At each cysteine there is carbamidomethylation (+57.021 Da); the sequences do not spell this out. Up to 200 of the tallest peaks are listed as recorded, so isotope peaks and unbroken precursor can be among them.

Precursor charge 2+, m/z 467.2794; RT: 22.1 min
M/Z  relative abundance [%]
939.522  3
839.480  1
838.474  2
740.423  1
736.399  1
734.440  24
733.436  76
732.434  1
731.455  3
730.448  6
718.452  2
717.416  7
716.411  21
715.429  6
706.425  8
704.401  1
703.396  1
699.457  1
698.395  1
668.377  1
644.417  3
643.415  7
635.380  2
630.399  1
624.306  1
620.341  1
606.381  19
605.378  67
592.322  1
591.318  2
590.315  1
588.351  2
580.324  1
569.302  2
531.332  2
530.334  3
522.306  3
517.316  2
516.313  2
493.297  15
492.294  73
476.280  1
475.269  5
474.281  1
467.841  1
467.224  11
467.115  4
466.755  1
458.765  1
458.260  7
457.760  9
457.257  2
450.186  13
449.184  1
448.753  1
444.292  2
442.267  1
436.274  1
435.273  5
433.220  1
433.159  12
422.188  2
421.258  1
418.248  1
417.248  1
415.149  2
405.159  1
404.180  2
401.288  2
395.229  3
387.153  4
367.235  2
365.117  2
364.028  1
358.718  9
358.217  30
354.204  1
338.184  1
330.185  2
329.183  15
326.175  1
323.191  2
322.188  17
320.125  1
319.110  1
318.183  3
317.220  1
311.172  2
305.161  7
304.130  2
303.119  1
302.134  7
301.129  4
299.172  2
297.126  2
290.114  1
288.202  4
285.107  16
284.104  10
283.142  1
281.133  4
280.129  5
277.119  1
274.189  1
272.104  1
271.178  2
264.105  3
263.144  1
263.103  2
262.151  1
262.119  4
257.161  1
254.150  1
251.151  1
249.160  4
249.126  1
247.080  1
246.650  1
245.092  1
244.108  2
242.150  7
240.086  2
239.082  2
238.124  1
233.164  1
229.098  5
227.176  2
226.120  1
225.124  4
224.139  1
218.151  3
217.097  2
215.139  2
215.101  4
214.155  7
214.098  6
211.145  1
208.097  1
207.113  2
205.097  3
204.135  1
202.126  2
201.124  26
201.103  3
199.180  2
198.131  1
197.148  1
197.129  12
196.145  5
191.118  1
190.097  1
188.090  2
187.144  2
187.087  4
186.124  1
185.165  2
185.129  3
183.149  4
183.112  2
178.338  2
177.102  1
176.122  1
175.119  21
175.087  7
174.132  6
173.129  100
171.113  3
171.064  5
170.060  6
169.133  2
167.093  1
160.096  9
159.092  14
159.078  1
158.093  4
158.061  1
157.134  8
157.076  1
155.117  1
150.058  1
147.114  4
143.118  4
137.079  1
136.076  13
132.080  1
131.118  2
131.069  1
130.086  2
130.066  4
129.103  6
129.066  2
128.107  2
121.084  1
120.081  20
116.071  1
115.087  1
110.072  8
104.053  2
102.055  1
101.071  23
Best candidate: SLQIGLFR
Confidence: firm, 99%
Modified residues: none
Chemical formula: C43H72N12O11
Calculated mass: 932.5444 Da
Bond coverage: 6 of 7
Source protein: Transcriptional regulator, MerR family (VC_A0056, Q9KNA9)
Protein positions: 146-153
Observed mass: 932.544 Da
Residues whose order the peaks leave open: S1-L2
Identified fragments: y1 at 175.12 | y2 at 322.19 | y3 at 435.27 | y4 at 492.29 | y4++ at 246.65 | y5 at 605.38 | y6 at 733.44 | b2 at 201.12 | b3 at 329.18 | b4 at 442.27 | y1-NH3 at 158.09 | y2-NH3 at 305.16 | y3-NH3 at 418.25 | y4-H2O at 474.28 | y4-NH3 at 475.27 | y5-NH3 at 588.35 | y6-NH3 at 716.41 | b2-H2O at 183.11 | b3-H2O at 311.17 | a2 at 173.13 | int. IG-CO at 143.12 | int. IG at 171.11 | int. LQ-CO at 214.16 | int. LQ at 242.15 | int. QIG at 299.17 | int. GLF at 318.18 | imm Q at 101.07 | imm F at 120.08 | imm F isotope at 121.08 | a2 isotope at 174.13 | y1 isotope at 176.12 | b2 isotope at 202.13 | y2 isotope at 323.19 | b3 isotope at 330.19 | y3 isotope at 436.27 | y4 isotope at 493.30 | y5 isotope at 606.38 | y6-NH3 isotope at 717.42 | y6 isotope at 734.44

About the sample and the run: The sample material stems from Vibrio cholerae O1 biovar El Tor str. N16961. Sample conditions: strain: N16961; material: membrane fraction; fraction: gel band 10. Protein cleavage by trypsin. Instrument for these spectra: Orbitrap Fusion Lumos.